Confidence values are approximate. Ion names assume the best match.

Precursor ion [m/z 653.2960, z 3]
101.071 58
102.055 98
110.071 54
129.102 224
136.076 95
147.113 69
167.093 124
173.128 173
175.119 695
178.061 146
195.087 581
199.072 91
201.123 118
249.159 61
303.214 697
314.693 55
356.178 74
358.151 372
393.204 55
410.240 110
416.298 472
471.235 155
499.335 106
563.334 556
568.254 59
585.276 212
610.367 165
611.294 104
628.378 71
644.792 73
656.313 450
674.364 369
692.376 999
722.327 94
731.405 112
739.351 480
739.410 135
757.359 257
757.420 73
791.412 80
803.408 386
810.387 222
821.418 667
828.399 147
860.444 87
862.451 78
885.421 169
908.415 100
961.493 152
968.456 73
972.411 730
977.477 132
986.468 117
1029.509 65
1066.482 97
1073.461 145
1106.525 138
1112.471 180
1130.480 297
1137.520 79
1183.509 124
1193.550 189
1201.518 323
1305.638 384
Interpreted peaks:
102.055	E immonium
110.071	H immonium
136.076	Y immonium
167.093	a2+
175.119	y1+
195.087	b2+
303.214	y2+
358.151	b3+
416.298	y3+
471.235	b4+
499.335	y4-CH4SO+
563.334	y4+
568.254	b5-NH3+
585.276	b5+
628.378	y5-CH4SO+
656.313	b6+
674.364	y5-H2O+
692.376	y5+
739.351	b7-H2O+
757.359	b7+
757.420	y6-CH4SO+
803.408	y6-H2O+
810.387	b8-H2O+
821.418	y6+
828.399	b8+
885.421	b9+
908.415	y7-CH4SO+
968.456	b10-H2O+
972.411	y7+
986.468	b10+
1066.482	y9-CH4SO+
1073.461	y8+
1112.471	y9-H2O+
1130.480	y9+
1137.520	y10-CH4SO+
1183.509	y10-H2O+
1201.518	y10+
Peptide candidates:
1) GHYLNATAGTC(+47.98)EEM(+15.99)IKR (90%)
Matched intensity: 77%; Bonds covered: 15 of 16; Protein: Ribulose bisphosphate carboxylase large chain (rbcL, Q3C1J4); Location: 237-253; Order taken from the database: G1-H2

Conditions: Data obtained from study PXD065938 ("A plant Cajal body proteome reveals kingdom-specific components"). Taxon: Nicotiana benthamiana. Sample conditions: material: leaf nuclear fractions and isolated Cajal bodies; extract: fluorescence-activated sorted nuclei and particles, crosslink reversed; method: label-free, Orbitrap Exploris 480, top20 HCD; pooled peak list. Proteolytic enzyme: trypsin. Fragments with a clear isotope pattern were recalculated as singly charged ions.